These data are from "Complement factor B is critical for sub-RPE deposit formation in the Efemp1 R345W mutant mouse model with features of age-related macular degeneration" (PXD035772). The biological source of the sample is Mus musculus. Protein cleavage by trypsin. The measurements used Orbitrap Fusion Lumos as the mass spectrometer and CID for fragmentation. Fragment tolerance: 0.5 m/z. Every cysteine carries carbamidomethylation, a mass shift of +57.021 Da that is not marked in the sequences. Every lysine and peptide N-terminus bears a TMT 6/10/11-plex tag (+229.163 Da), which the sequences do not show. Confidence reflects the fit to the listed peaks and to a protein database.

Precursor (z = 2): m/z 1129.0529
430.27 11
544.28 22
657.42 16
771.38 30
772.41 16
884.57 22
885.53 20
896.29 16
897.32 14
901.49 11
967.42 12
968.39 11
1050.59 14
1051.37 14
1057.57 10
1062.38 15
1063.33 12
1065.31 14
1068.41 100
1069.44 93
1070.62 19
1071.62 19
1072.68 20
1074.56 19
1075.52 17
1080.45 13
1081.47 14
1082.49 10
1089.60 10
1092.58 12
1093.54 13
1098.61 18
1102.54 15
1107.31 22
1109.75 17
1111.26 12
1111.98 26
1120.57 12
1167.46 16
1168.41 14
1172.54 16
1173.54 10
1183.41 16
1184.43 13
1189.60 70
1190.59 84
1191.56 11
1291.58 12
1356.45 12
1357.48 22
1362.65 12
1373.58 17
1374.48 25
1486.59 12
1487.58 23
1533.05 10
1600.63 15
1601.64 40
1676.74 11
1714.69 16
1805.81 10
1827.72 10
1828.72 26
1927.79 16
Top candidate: TVNLNLW[Trp->Kynurenin]DTAGQEEYDR (confidence 0.90)
Mods: oxidation to kynurenine on W7
Calculated monoisotopic mass: 2256.0861 Da
Mass error: +2.3 ppm
Share of listed intensity explained: 37%
Backbone bonds with an ion: 9 of 16
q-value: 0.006
Protein: Rho-related GTP-binding protein RhoG (Rhog, P84096)
Taxon: Mus musculus
Observed mass: 2256.091 Da
Fragment assignments: y9 (1068.41), b8 (1189.60), b5 (771.38), b6 (884.57), b3 (544.28), b7 (1074.56), y11 (1373.58), b8-NH3 (1172.54), b4 (657.42), b5 isotope (772.41), y7 (896.29), y10 (1183.41), y13 (1600.63), y9-NH3 (1051.37), y10 isotope (1184.43), y11-NH3 (1356.45), y12 (1486.59), y8 (967.42), b2 (430.27), b8-NH3 isotope (1173.54), b7-NH3 (1057.57), y15 (1827.72)